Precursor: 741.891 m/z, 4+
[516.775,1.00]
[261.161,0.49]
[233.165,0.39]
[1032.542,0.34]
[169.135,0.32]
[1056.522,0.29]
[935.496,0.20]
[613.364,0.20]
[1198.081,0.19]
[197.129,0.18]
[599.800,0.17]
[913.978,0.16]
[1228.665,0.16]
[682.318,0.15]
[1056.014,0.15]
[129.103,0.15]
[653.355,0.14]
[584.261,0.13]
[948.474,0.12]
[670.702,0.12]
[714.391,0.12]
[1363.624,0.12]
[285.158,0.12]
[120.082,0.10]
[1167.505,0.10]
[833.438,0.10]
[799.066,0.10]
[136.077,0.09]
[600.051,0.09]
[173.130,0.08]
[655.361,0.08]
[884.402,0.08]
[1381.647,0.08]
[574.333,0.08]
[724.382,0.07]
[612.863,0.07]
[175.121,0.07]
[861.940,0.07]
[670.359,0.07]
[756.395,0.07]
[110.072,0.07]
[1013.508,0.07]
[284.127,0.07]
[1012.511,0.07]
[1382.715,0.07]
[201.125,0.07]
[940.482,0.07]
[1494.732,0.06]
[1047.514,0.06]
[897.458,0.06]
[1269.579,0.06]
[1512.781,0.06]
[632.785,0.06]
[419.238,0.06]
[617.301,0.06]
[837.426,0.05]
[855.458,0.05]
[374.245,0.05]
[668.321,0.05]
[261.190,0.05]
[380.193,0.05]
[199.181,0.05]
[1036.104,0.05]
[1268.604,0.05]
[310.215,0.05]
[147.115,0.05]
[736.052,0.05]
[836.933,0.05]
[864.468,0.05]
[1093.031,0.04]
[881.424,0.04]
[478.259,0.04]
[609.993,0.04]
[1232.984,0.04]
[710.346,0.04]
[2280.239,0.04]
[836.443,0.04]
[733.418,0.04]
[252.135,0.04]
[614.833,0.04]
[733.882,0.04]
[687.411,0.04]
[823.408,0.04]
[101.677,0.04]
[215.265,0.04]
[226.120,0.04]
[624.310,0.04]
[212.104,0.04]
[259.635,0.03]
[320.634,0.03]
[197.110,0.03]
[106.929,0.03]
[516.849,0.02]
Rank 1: FIIPVPNGFTETHPADPVPPGQPHPFR (highly likely, 90%)
Monoisotopic mass: 2963.5082 Da
Bond coverage: 10 of 26
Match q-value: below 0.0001
Taxon: Acididesulfobacillus acetoxydans
Peak annotations:
  175.12 y1
  419.24 y3
  653.36 y5
  935.50 y8
  1032.54 y9
  516.78 y9++
  1228.67 y11
  614.83 y11++
  756.40 y14++
  1198.08 y22++
  799.07 y22+++
  261.16 b2
  374.25 b3
  233.17 a2
  252.14 int PPG
  284.13 int PAD
  310.22 int IPV
  380.19 int PPGQ
  110.07 imm(H)
  120.08 imm(F)

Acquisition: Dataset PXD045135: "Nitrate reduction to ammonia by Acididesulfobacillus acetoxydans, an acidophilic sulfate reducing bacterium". The origin of the sample is Acididesulfobacillus acetoxydans. The sample: strain: DSM 29876; material: cells; medium: anoxic basal medium with glycerol and yeast extract; time: mid-exponential phase; treatment: nitrate as electron acceptor (20 mM nitrate). Proteins were cut into peptides with trypsin. Fragmentation: HCD; instrument: Orbitrap Exploris 480.